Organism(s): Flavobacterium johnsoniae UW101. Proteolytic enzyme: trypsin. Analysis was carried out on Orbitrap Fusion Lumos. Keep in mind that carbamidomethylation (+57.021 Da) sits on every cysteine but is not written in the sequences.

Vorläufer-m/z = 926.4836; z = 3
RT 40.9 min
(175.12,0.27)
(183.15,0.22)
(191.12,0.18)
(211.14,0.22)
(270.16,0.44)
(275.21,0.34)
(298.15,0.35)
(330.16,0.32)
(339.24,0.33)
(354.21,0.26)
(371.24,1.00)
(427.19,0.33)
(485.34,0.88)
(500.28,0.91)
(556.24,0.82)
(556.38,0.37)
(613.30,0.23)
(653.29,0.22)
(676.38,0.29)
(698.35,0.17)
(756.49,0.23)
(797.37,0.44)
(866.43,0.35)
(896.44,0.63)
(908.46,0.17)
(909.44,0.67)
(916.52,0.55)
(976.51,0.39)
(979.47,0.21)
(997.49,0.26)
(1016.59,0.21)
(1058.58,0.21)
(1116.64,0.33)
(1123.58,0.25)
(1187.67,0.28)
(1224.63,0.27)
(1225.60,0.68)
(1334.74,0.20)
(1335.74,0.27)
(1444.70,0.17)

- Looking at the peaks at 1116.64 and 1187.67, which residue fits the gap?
  The spacing of 71.03 matches alanine (A), whose residue mass is 71.04.

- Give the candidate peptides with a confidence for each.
  1. KPANEEQVTIDFAFATVCSIAPIKK (prob. 99%)

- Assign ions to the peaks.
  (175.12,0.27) ?
(183.15,0.22) ?
(191.12,0.18) ?
(211.14,0.22) ?
(270.16,0.44) ?
(275.21,0.34) y2
(298.15,0.35) ?
(330.16,0.32) internal TID
(339.24,0.33) internal PIK
(354.21,0.26) ?
(371.24,1.00) ?
(427.19,0.33) ?
(485.34,0.88) y4
(500.28,0.91) ?
(556.24,0.82) ?
(556.38,0.37) y5
(613.30,0.23) b11(2+)
(653.29,0.22) ?
(676.38,0.29) ?
(698.35,0.17) ?
(756.49,0.23) y7
(797.37,0.44) b7
(866.43,0.35) ?
(896.44,0.63) b8
(908.46,0.17) ?
(909.44,0.67) ?
(916.52,0.55) y8
(976.51,0.39) ?
(979.47,0.21) b9-18
(997.49,0.26) b9
(1016.59,0.21) ?
(1058.58,0.21) ?
(1116.64,0.33) y10
(1123.58,0.25) ?
(1187.67,0.28) y11
(1224.63,0.27) ?
(1225.60,0.68) b11
(1334.74,0.20) y12
(1335.74,0.27) y12+i
(1444.70,0.17) ?